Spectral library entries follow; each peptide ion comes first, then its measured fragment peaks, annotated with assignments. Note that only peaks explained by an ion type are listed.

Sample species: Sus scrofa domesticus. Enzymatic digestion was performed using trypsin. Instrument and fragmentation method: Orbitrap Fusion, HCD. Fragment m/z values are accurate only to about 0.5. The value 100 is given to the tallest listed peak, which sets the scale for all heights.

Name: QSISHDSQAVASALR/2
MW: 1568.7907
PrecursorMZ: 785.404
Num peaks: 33
175.1 24 y1
198.1 11 b2-H2O
216.0 9 b2
311.2 9 b3-H2O
329.2 7 b3
359.2 6 y3
398.2 5 b4-H2O
446.3 11 y4
517.4 15 y5
535.4 4 b5-H2O
536.3 6 b5-NH3
577.7 20 y11²⁺
616.5 9 y6
617.5 5 y6 M+1
621.4 13 y12²⁺
650.3 5 b6-H2O
651.3 12 b6-NH3
677.9 5 y13²⁺
687.4 18 y7
688.4 4 y7 M+1
755.4 4 b7
776.8 100 prec-H2O²⁺
815.4 13 y8
816.5 5 y8 M+1
902.5 31 y9
903.6 14 y9 M+1
937.4 8 b9-NH3
1017.5 52 y10
1018.4 26 y10 M+1
1036.5 5 b10-NH3
1154.6 18 y11
1155.6 7 y11 M+1
1241.7 11 y12
Posterior probability: 0.99

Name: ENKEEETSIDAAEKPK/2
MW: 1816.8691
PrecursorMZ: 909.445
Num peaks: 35
129.1 100 y1-H2O
147.2 8 y1
226.0 48 b2-H2O
244.2 95 b2 or y2
354.2 16 b3-H2O
372.2 41 b3 or y3
483.2 22 b4-H2O
501.3 43 b4 or y4
572.4 8 y5
612.4 11 b5-H2O
630.2 14 b5
631.1 5 b5 M+1
643.5 19 y6
644.4 10 y6 M+1
758.5 16 y7
787.8 10 y14²⁺ or b14²⁺
842.3 5 b7-H2O
845.2 7 y15²⁺
860.4 6 b7
871.4 8 y8
900.7 64 prec-H2O²⁺
958.6 23 y9
959.6 8 y9 M+1
1059.6 23 y10
1060.5 15 b9
1157.6 5 b10-H2O
1175.5 11 b10
1188.7 18 y11
1189.6 11 y11 M+1
1299.5 5 b12-H2O
1317.7 30 y12
1318.7 18 y12 M+1
1428.7 9 y13-H2O or b13-H2O
1446.7 32 y13
1447.7 19 y13 M+1
Posterior probability: 0.99

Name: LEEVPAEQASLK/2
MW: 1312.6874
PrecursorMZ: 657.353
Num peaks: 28
129.0 10 y1-H2O
147.1 9 y1
215.1 48 a2
243.1 76 b2
330.1 3 y3-NH3
344.3 4 a3
347.3 5 y3
354.2 3 b3-H2O
372.1 53 b3
373.1 10 b3 M+1
400.2 3 y4-H2O
418.3 5 y4
422.3 17 y8²⁺
443.3 5 a4
471.2 3 b4
529.2 4 y5-NH3
546.3 6 y5
639.4 3 b6
675.4 6 y6
746.4 6 y7
747.5 3 y7 M+1
825.4 5 y8-H2O
843.5 100 y8
844.5 45 y8 M+1
942.5 9 y9
943.5 6 y9 M+1
1071.6 11 y10
1072.6 8 y10 M+1
Posterior probability: 0.99

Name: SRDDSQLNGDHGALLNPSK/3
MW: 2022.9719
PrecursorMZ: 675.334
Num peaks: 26
129.1 34 y1-H2O
147.1 39 y1
216.2 11 a2 or y2-H2O
234.1 20 y2
313.2 15 y3-H2O or y9³⁺
331.2 67 y3
428.2 13 y4-NH3 or b12³⁺
445.3 16 y4
468.7 20 y9²⁺
474.2 20 b4
613.5 20 b11²⁺
641.9 60 b12²⁺
669.5 18 prec-H2O³⁺
677.5 85 b13²⁺
689.3 19 b6
734.0 100 b14²⁺
742.4 11 y7
781.5 12 y8-H2O or b15-H2O²⁺
790.5 48 b15²⁺
799.5 27 y8
800.5 11 y8 M+1
802.4 21 b7
847.6 77 b16²⁺
916.4 12 b8
1088.5 42 b10
1089.5 18 b10 M+1
Posterior probability: 0.98

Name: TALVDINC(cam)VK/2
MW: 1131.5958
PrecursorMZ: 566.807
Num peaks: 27
129.1 9 y1-H2O
145.1 83 a2
147.0 8 y1
173.0 100 b2
228.1 5 y2-H2O
229.1 5 y2-NH3
246.2 6 y2
268.1 3 b3-H2O
286.1 39 b3
357.2 5 a4
385.3 3 b4
388.2 6 y3-H2O
406.3 16 y3
503.2 15 y4-NH3
504.3 4 y4-NH3 M+1
520.3 24 y4
521.3 7 y4 M+1
585.3 3 a6
633.4 29 y5
634.3 11 y5 M+1
731.3 4 y6-NH3
748.4 84 y6
749.4 34 y6 M+1
847.5 56 y7
848.5 28 y7 M+1
960.5 30 y8
961.5 16 y8 M+1
Posterior probability: 0.99